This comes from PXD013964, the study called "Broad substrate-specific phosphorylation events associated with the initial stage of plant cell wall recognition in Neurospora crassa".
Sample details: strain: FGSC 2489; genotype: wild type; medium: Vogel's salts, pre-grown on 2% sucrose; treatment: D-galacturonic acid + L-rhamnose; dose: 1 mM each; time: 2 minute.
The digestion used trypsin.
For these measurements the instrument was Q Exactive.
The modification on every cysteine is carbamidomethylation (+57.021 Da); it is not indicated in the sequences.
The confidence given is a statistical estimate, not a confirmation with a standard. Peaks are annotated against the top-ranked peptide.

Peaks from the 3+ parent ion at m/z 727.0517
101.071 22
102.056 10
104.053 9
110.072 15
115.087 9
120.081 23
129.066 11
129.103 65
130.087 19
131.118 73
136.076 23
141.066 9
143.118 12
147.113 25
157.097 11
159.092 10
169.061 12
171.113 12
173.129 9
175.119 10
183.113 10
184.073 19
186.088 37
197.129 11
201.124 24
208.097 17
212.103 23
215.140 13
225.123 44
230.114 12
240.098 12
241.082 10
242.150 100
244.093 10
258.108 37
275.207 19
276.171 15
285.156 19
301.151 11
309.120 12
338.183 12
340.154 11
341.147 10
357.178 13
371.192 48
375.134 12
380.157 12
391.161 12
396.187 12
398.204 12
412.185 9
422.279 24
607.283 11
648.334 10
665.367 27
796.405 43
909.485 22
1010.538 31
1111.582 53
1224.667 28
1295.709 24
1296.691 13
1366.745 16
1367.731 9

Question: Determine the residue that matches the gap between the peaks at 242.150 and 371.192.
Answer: With a residue mass of 129.043, glutamate (E) matches the gap of 129.042.

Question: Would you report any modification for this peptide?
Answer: No modification to report.

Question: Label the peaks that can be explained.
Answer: b2 at 242.150; y1-H2O at 129.103; y9 at 1111.582; b3 at 371.192; b2-NH3 at 225.123; y6 at 796.405; int GQ at 186.088; int QE at 258.108; y8 at 1010.538; y10 at 1224.667; y5 at 665.367; y1 at 147.113; y11 at 1295.709; y3 at 422.279; int GTA-H2O at 212.103; immonium F at 120.081; y7 at 909.485; immonium Q at 101.071; y2 at 275.207; y1-NH3 at 130.087; int VGQ at 285.156; y12 at 1366.745; int FK at 276.171; int QEV at 357.178; int LT at 215.140; int QE-H2O at 240.098; int NEF at 391.161; int MNE at 375.134; int GTA at 230.114; int LT-H2O at 197.129; int GTAA at 301.151; int VG at 157.097; y5-NH3 at 648.334; int NE at 244.093; immonium E at 102.056; immonium M at 104.053

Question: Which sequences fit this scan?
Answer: IQEVGQGTAALTTLMNEFKK
Assignment confidence: confident